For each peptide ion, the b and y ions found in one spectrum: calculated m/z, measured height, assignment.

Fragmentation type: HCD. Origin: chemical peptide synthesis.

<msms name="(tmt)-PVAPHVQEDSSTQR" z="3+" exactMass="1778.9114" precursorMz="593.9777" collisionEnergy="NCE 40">
<peaks>
<p moz="175.12" y="240" ion="y1"/>
<p moz="303.18" y="20" ion="y2"/>
<p moz="366.22" y="250" ion="b5²⁺"/>
<p moz="404.23" y="30" ion="y3"/>
<p moz="415.76" y="20" ion="b6²⁺"/>
<p moz="426.29" y="260" ion="b2"/>
<p moz="491.26" y="40" ion="y4"/>
<p moz="497.33" y="999" ion="b3"/>
<p moz="578.29" y="220" ion="y5"/>
<p moz="594.38" y="130" ion="b4"/>
<p moz="693.32" y="80" ion="y6"/>
<p moz="731.44" y="90" ion="b5"/>
<p moz="822.36" y="120" ion="y7"/>
<p moz="950.42" y="160" ion="y8"/>
<p moz="1049.49" y="120" ion="y9"/>
</peaks>
</msms>

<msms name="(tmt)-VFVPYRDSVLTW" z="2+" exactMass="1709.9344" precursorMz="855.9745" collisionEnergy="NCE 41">
<peaks>
<p moz="205.10" y="130" ion="y1"/>
<p moz="306.14" y="110" ion="y2"/>
<p moz="329.24" y="589" ion="b1"/>
<p moz="476.31" y="839" ion="b2"/>
<p moz="496.30" y="30" ion="b6²⁺"/>
<p moz="553.81" y="100" ion="b7²⁺"/>
<p moz="575.38" y="999" ion="b3"/>
<p moz="597.33" y="100" ion="b8²⁺"/>
<p moz="646.86" y="70" ion="b9²⁺"/>
<p moz="703.41" y="60" ion="b10²⁺"/>
<p moz="753.93" y="20" ion="b11²⁺"/>
<p moz="835.49" y="140" ion="b5"/>
<p moz="876.46" y="30" ion="y7"/>
<p moz="1039.52" y="30" ion="y8"/>
<p moz="1106.62" y="50" ion="b7"/>
<p moz="1136.57" y="330" ion="y9"/>
<p moz="1193.65" y="30" ion="b8"/>
<p moz="1235.64" y="90" ion="y10"/>
<p moz="1292.72" y="40" ion="b9"/>
<p moz="1382.71" y="290" ion="y11"/>
</peaks>
</msms>

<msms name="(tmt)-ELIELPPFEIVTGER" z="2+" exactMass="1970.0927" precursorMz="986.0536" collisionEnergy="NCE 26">
<peaks>
<p moz="175.12" y="80" ion="y1"/>
<p moz="359.21" y="160" ion="b1"/>
<p moz="361.18" y="20" ion="y3"/>
<p moz="462.23" y="20" ion="y4"/>
<p moz="472.30" y="180" ion="b2"/>
<p moz="561.30" y="20" ion="y5"/>
<p moz="572.80" y="20" ion="y10²⁺"/>
<p moz="585.38" y="240" ion="b3"/>
<p moz="674.38" y="70" ion="y6"/>
<p moz="714.42" y="390" ion="b4"/>
<p moz="803.43" y="10" ion="y7"/>
<p moz="827.51" y="959" ion="b5"/>
<p moz="924.56" y="40" ion="b6"/>
<p moz="1047.55" y="60" ion="y9"/>
<p moz="1144.60" y="999" ion="y10"/>
<p moz="1168.68" y="10" ion="b8"/>
<p moz="1257.68" y="170" ion="y11"/>
<p moz="1297.72" y="40" ion="b9"/>
<p moz="1386.73" y="200" ion="y12"/>
<p moz="1410.81" y="20" ion="b10"/>
<p moz="1499.81" y="90" ion="y13"/>
<p moz="1509.88" y="20" ion="b11"/>
<p moz="1612.89" y="60" ion="y14"/>
<p moz="1796.99" y="20" ion="b14"/>
</peaks>
</msms>

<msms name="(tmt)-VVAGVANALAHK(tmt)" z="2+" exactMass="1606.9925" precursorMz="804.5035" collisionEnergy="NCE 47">
<peaks>
<p moz="329.24" y="999" ion="b1"/>
<p moz="376.28" y="619" ion="y1"/>
<p moz="428.31" y="519" ion="b2"/>
<p moz="499.34" y="320" ion="b3"/>
<p moz="513.33" y="490" ion="y2"/>
<p moz="556.37" y="599" ion="b4"/>
<p moz="584.37" y="250" ion="y3"/>
<p moz="655.43" y="310" ion="b5"/>
<p moz="697.46" y="70" ion="y4"/>
<p moz="726.47" y="210" ion="b6"/>
<p moz="768.49" y="40" ion="y5"/>
<p moz="840.51" y="250" ion="b7"/>
<p moz="882.54" y="30" ion="y6"/>
<p moz="911.55" y="180" ion="b8"/>
<p moz="953.57" y="30" ion="y7"/>
<p moz="1024.64" y="40" ion="b9"/>
<p moz="1095.67" y="20" ion="b10"/>
<p moz="1180.70" y="10" ion="y10"/>
<p moz="1279.77" y="10" ion="y11"/>
</peaks>
</msms>

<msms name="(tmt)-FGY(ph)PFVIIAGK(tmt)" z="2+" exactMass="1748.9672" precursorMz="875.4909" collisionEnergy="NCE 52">
<peaks>
<p moz="376.28" y="150" ion="y1"/>
<p moz="377.24" y="849" ion="b1"/>
<p moz="433.30" y="210" ion="y2"/>
<p moz="434.26" y="999" ion="b2"/>
<p moz="504.33" y="220" ion="y3"/>
<p moz="617.42" y="70" ion="y4"/>
<p moz="677.29" y="470" ion="b3"/>
<p moz="730.50" y="30" ion="y5"/>
<p moz="774.34" y="20" ion="b4"/>
<p moz="921.41" y="90" ion="b5"/>
<p moz="1020.48" y="20" ion="b6"/>
</peaks>
</msms>

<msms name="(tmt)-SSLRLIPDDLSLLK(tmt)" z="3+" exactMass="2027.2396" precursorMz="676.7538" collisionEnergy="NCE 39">
<peaks>
<p moz="317.20" y="20" ion="b1"/>
<p moz="337.21" y="190" ion="b4²⁺"/>
<p moz="376.28" y="400" ion="y1"/>
<p moz="393.76" y="80" ion="b5²⁺"/>
<p moz="404.23" y="30" ion="b2"/>
<p moz="450.30" y="160" ion="b6²⁺"/>
<p moz="489.36" y="330" ion="y2"/>
<p moz="498.82" y="20" ion="b7²⁺"/>
<p moz="517.32" y="30" ion="b3"/>
<p moz="556.34" y="639" ion="b8²⁺"/>
<p moz="565.34" y="80" ion="y8²⁺"/>
<p moz="602.44" y="140" ion="y3"/>
<p moz="613.85" y="999" ion="b9²⁺"/>
<p moz="670.39" y="100" ion="b10²⁺"/>
<p moz="673.42" y="20" ion="b4"/>
<p moz="689.48" y="230" ion="y4"/>
<p moz="713.91" y="170" ion="b11²⁺"/>
<p moz="756.47" y="40" ion="y11²⁺"/>
<p moz="770.45" y="120" ion="b12²⁺"/>
<p moz="786.50" y="10" ion="b5"/>
<p moz="802.56" y="240" ion="y5"/>
<p moz="813.01" y="20" ion="y12²⁺"/>
<p moz="826.99" y="40" ion="b13²⁺"/>
<p moz="856.53" y="20" ion="y13²⁺"/>
<p moz="899.59" y="50" ion="b6"/>
<p moz="917.59" y="140" ion="y6"/>
<p moz="1032.61" y="10" ion="y7"/>
<p moz="1111.67" y="30" ion="b8"/>
<p moz="1129.67" y="90" ion="y8"/>
<p moz="1226.69" y="40" ion="b9"/>
</peaks>
</msms>

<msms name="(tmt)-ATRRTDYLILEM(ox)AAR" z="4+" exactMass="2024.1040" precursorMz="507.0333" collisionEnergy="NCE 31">
<peaks>
<p moz="175.12" y="70" ion="y1"/>
<p moz="232.62" y="10" ion="y4²⁺"/>
<p moz="246.16" y="50" ion="y2"/>
<p moz="297.14" y="20" ion="y5²⁺"/>
<p moz="310.85" y="999" ion="b6³⁺"/>
<p moz="317.19" y="160" ion="y3"/>
<p moz="353.68" y="50" ion="y6²⁺"/>
<p moz="365.20" y="240" ion="b7³⁺"/>
<p moz="402.90" y="589" ion="b8³⁺"/>
<p moz="440.59" y="509" ion="b9³⁺"/>
<p moz="464.23" y="180" ion="y4"/>
<p moz="465.77" y="200" ion="b6²⁺"/>
<p moz="466.77" y="20" ion="y8²⁺"/>
<p moz="478.29" y="260" ion="b10³⁺"/>
<p moz="521.30" y="220" ion="b11³⁺"/>
<p moz="547.30" y="150" ion="b7²⁺"/>
<p moz="548.30" y="10" ion="y9²⁺"/>
<p moz="570.31" y="50" ion="b12³⁺"/>
<p moz="593.27" y="230" ion="y5"/>
<p moz="603.84" y="450" ion="b8²⁺"/>
<p moz="660.39" y="310" ion="b9²⁺"/>
<p moz="706.36" y="140" ion="y6"/>
<p moz="716.93" y="70" ion="b10²⁺"/>
<p moz="781.45" y="40" ion="b11²⁺"/>
<p moz="819.44" y="20" ion="y7"/>
<p moz="1095.59" y="20" ion="y9"/>
</peaks>
</msms>

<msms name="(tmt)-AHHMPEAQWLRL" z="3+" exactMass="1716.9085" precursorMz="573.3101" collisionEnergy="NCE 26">
<peaks>
<p moz="288.17" y="999" ion="b3²⁺"/>
<p moz="301.21" y="10" ion="b1"/>
<p moz="353.69" y="789" ion="b4²⁺"/>
<p moz="401.29" y="30" ion="y3"/>
<p moz="402.21" y="20" ion="b5²⁺"/>
<p moz="438.27" y="270" ion="b2"/>
<p moz="466.73" y="50" ion="b6²⁺"/>
<p moz="502.25" y="30" ion="b7²⁺"/>
<p moz="506.78" y="809" ion="y8²⁺"/>
<p moz="566.28" y="50" ion="b8²⁺"/>
<p moz="572.30" y="130" ion="y9²⁺"/>
<p moz="575.33" y="320" ion="b3"/>
<p moz="587.37" y="50" ion="y4"/>
<p moz="640.83" y="50" ion="y10²⁺"/>
<p moz="706.37" y="350" ion="b4"/>
<p moz="715.42" y="40" ion="y5"/>
<p moz="786.46" y="100" ion="y6"/>
<p moz="915.50" y="40" ion="y7"/>
<p moz="1012.56" y="689" ion="y8"/>
<p moz="1143.60" y="20" ion="y9"/>
</peaks>
</msms>

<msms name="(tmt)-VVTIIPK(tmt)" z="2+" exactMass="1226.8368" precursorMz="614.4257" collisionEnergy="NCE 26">
<peaks>
<p moz="329.24" y="490" ion="b1"/>
<p moz="376.28" y="50" ion="y1"/>
<p moz="428.31" y="370" ion="b2"/>
<p moz="473.33" y="999" ion="y2"/>
<p moz="529.35" y="190" ion="b3"/>
<p moz="586.41" y="360" ion="y3"/>
<p moz="642.44" y="350" ion="b4"/>
<p moz="699.50" y="130" ion="y4"/>
<p moz="755.52" y="649" ion="b5"/>
<p moz="800.54" y="320" ion="y5"/>
<p moz="899.61" y="390" ion="y6"/>
</peaks>
</msms>

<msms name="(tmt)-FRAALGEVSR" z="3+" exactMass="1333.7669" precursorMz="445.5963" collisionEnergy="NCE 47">
<peaks>
<p moz="175.12" y="999" ion="y1"/>
<p moz="262.15" y="267" ion="y2"/>
<p moz="267.17" y="441" ion="b2²⁺"/>
<p moz="302.69" y="58" ion="b3²⁺"/>
<p moz="338.21" y="139" ion="b4²⁺"/>
<p moz="361.22" y="430" ion="y3"/>
<p moz="377.24" y="395" ion="b1"/>
<p moz="394.75" y="58" ion="b5²⁺"/>
<p moz="423.26" y="232" ion="b6²⁺"/>
<p moz="479.78" y="23" ion="y9²⁺"/>
<p moz="487.78" y="232" ion="b7²⁺"/>
<p moz="490.26" y="93" ion="y4"/>
<p moz="533.34" y="35" ion="b2"/>
<p moz="547.28" y="697" ion="y5"/>
<p moz="580.83" y="12" ion="b9²⁺"/>
<p moz="604.38" y="46" ion="b3"/>
<p moz="660.37" y="256" ion="y6"/>
<p moz="675.41" y="35" ion="b4"/>
<p moz="731.40" y="174" ion="y7"/>
<p moz="802.44" y="221" ion="y8"/>
<p moz="845.52" y="70" ion="b6"/>
<p moz="974.56" y="58" ion="b7"/>
</peaks>
</msms>

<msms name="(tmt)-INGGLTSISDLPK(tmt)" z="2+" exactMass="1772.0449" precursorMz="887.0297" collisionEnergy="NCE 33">
<peaks>
<p moz="343.25" y="285" ion="b1"/>
<p moz="376.28" y="303" ion="y1"/>
<p moz="457.30" y="143" ion="b2"/>
<p moz="473.33" y="999" ion="y2"/>
<p moz="514.32" y="54" ion="b3"/>
<p moz="571.34" y="89" ion="b4"/>
<p moz="586.41" y="749" ion="y3"/>
<p moz="684.42" y="125" ion="b5"/>
<p moz="701.44" y="89" ion="y4"/>
<p moz="785.47" y="125" ion="b6"/>
<p moz="788.47" y="214" ion="y5"/>
<p moz="872.50" y="143" ion="b7"/>
<p moz="901.56" y="54" ion="y6"/>
<p moz="985.59" y="107" ion="b8"/>
<p moz="988.59" y="71" ion="y7"/>
<p moz="1072.62" y="54" ion="b9"/>
<p moz="1089.64" y="71" ion="y8"/>
<p moz="1187.65" y="642" ion="b10"/>
<p moz="1300.73" y="232" ion="b11"/>
<p moz="1316.76" y="36" ion="y11"/>
<p moz="1430.81" y="107" ion="y12"/>
</peaks>
</msms>

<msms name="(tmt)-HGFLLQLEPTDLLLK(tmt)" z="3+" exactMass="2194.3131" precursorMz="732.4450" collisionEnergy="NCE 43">
<peaks>
<p moz="212.63" y="20" ion="b2²⁺"/>
<p moz="286.16" y="210" ion="b3²⁺"/>
<p moz="342.71" y="579" ion="b4²⁺"/>
<p moz="367.23" y="280" ion="b1"/>
<p moz="376.28" y="999" ion="y1"/>
<p moz="424.25" y="270" ion="b2"/>
<p moz="463.28" y="250" ion="b6²⁺"/>
<p moz="489.36" y="939" ion="y2"/>
<p moz="519.82" y="50" ion="b7²⁺"/>
<p moz="571.32" y="889" ion="b3"/>
<p moz="602.44" y="410" ion="y3"/>
<p moz="684.40" y="949" ion="b4"/>
<p moz="715.53" y="190" ion="y4"/>
<p moz="797.49" y="450" ion="b5"/>
<p moz="830.55" y="110" ion="y5"/>
<p moz="925.55" y="280" ion="b6"/>
<p moz="931.60" y="60" ion="y6"/>
<p moz="1028.66" y="190" ion="y7"/>
<p moz="1038.63" y="60" ion="b7"/>
<p moz="1167.67" y="70" ion="b8"/>
</peaks>
</msms>